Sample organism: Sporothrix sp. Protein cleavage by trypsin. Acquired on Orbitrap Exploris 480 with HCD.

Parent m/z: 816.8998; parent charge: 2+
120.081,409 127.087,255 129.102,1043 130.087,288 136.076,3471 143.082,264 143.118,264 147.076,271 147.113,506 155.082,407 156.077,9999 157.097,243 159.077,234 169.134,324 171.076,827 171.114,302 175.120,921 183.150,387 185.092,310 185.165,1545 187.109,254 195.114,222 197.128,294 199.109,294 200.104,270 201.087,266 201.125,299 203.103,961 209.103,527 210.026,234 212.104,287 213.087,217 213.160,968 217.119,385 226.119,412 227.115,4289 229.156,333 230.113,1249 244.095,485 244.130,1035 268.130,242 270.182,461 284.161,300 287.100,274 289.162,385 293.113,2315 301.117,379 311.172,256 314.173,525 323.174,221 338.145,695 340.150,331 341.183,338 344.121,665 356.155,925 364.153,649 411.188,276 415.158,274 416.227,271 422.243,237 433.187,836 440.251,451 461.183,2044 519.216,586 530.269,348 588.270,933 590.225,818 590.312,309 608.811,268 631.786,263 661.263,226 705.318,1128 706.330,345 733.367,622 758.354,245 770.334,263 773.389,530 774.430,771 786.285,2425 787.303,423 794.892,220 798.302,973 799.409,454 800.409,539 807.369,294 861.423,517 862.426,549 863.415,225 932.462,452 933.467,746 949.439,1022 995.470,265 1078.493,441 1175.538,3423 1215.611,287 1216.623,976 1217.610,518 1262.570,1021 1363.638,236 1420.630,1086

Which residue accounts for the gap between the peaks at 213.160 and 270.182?
For a gap of 57.022, the match is glycine (G), with residue mass 57.021.

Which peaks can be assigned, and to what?
175.12 [y(1)]; 289.16 [y(2)]; 705.32 [y(6)]; 949.44 [y(8)]; 1078.49 [y(9)]; 1175.54 [y(10)]; 588.27 [y(10)^2]; 1262.57 [y(11)]; 631.79 [y(11)^2]; 1363.64 [y(12)]; 1420.63 [y(13)]; 213.16 [b(2)]; 270.18 [b(3)]; 1215.61 [b(12)]; 758.35 [y(14)-H2O^2]; 440.25 [b(5)-H2O]; 185.17 [a(2)]

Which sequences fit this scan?
VLGTSPEMIDTAENR
Probability correct: 0.99

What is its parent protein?
Carbamoyl-phosphate synthase (URA2, A0ABP0BRH1, Sporothrix eucalyptigena), residues 1120 to 1134 (not unique: other genes encoding it, 1).

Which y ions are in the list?
y1, y2, y6, y8, y9, y10, y11, y12 and y13.

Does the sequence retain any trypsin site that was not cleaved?
No missed sites.